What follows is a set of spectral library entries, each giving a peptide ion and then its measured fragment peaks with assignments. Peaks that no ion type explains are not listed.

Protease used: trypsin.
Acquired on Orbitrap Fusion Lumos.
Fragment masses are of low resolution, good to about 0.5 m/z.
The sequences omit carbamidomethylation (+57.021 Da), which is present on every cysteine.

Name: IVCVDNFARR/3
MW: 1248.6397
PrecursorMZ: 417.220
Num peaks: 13
175.17 10 y1
185.20 12 a2
213.19 4 b2
332.32 23 y5^2
385.25 4 y3-17
389.48 8 y6^2
439.39 12 y7^2
510.54 10 y8-18^2
519.45 100 y8^2
569.00 50 y9^2
701.40 9 b6
761.32 13 y6-17
778.40 4 y6
Conf.: near certain, 99%

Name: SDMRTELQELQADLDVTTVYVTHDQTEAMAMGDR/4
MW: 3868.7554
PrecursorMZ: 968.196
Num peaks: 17
833.37 31 b7
880.42 58 y8
912.65 35 y16^2
961.48 34 b8
1013.68 75 y18^2
1063.23 30 y19^2
1090.60 100 b9
1109.50 33 y10
1120.74 60 y20^2
1131.64 40 b30^3
1203.64 49 b10
1224.55 56 y11
1234.91 51 y22^2
1361.61 50 y12
1462.65 70 y13
1561.73 37 y14
1724.78 52 y15
Conf.: near certain, 99%